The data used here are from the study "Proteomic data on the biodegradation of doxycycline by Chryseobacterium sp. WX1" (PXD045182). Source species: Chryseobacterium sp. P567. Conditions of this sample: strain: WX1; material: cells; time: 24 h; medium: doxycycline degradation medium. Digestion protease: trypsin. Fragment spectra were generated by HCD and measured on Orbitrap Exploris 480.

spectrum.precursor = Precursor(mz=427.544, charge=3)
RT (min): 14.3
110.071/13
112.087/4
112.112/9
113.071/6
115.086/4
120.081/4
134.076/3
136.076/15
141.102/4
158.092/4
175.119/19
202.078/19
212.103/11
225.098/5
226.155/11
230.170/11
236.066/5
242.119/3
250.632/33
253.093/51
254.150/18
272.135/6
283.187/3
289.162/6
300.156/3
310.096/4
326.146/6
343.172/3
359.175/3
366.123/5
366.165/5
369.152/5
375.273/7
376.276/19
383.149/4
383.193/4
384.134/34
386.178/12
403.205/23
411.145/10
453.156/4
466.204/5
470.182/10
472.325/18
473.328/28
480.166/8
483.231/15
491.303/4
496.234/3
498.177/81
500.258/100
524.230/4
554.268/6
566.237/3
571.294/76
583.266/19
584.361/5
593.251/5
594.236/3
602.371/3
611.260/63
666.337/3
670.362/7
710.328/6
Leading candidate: DHMNLVAPNNR
Confidence: 99%
Alternatives: none in contention
Formula: C52H85N19O17S
Calculated mass: 1279.6092 Da
Intensity explained: 72%
Bonds covered: 9 of 10
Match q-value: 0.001
Order not fixed by the main ion series: D1-H2
Marked peaks: 110.071: imm H | 112.087: imm R-NH3 | 158.092: y1-NH3 | 175.119: y1 | 212.103: internal PN | 225.098: a2 | 242.119: y4-NH3^2 | 250.632: y4^2 | 253.093: b2 | 272.135: y2-NH3 | 289.162: y2 | 326.146: internal PNN | 359.175: internal MNL | 366.123: b3-H2O | 383.149: internal HMN | 384.134: b3 | 386.178: y3-NH3 | 403.205: y3 | 470.182: a4 | 480.166: b4-H2O | 483.231: y4-NH3 | 496.234: internal HMNL | 498.177: b4 | 500.258: y4 | 554.268: y5-NH3 | 571.294: y5 | 583.266: a5 | 593.251: b5-H2O | 594.236: b5-NH3 | 611.260: b5 | 670.362: y6 | 710.328: b6